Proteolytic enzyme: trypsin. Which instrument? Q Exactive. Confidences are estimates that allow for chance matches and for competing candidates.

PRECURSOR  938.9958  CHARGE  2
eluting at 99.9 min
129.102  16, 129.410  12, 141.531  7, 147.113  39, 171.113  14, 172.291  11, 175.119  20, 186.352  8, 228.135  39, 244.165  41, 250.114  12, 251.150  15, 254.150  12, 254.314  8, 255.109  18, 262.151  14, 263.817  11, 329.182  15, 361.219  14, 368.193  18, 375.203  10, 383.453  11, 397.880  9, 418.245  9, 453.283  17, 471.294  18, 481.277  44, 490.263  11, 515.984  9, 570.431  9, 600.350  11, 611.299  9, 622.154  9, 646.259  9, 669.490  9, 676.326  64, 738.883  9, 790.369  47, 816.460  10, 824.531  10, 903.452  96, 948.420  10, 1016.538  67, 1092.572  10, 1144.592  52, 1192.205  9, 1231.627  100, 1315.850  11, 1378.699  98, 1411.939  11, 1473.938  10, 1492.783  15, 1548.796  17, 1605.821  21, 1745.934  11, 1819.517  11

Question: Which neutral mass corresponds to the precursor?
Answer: From (m/z − 1.00728) × 2 we get 1875.977 Da.

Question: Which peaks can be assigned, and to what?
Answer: y1 = 175.119, y2 = 262.151, y3 = 361.219, y4 = 490.263, y6 = 676.326, y7 = 790.369, y8 = 903.452, y9 = 1016.538, y10 = 1144.592, y11 = 1231.627, y12 = 1378.699, y14 = 1548.796, y15 = 1605.821, b4 = 329.182, b3-H2O = 254.150, b5-H2O = 368.193, b6-H2O = 481.277, a3 = 244.165, int. IG = 171.113, int. LN = 228.135, int. GGLF = 375.203

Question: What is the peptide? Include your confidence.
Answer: GTIGGLFSQILNGEEVSR
P(correct): 99%

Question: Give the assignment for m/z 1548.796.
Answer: The peak at m/z 1548.796 is the ion y14, which here means the last 14 residues (GLFSQILNGEEVSR), charge 1+.

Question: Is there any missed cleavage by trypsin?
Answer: Missed sites: 0.

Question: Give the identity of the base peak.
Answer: The peak at m/z 1231.627 belongs to y11, i.e. the last 11 residues (SQILNGEEVSR), charge 1+.

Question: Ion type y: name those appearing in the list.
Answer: y1, y2, y3, y4, y6, y7, y8, y9, y10, y11, y12, y14 and y15.